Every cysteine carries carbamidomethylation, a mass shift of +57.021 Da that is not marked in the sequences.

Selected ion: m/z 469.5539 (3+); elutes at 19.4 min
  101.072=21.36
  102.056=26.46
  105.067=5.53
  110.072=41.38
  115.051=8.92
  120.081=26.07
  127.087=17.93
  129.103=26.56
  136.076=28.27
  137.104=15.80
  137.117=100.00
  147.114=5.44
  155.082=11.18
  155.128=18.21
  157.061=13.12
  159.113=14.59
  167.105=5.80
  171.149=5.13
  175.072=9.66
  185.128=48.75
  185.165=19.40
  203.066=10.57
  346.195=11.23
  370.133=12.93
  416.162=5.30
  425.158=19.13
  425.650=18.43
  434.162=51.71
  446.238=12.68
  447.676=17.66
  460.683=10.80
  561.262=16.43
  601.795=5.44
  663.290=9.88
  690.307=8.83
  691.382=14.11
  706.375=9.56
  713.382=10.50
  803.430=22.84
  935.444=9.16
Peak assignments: 185.13 [y1]; 110.07 [immonium H]; 102.06 [immonium E]; 120.08 [immonium F]; 561.26 [y5]; 446.24 [y4]; 203.07 [b2]; 175.07 [a2]; 690.31 [y6]
Match: SDSHGPK(+8.01)EDGGFR(+10.01)
Confidence in the match: medium, 80%

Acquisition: Sample conditions: organism: Homo sapiens; hepatitis C virus; strain: Huh7.5; material: cell lysate streptavidin pull-down; extract: biotinylated proteins, streptavidin enrichment, in-gel trypsin digest. Digestion protease: trypsin. Instrument: Q Exactive, HCD.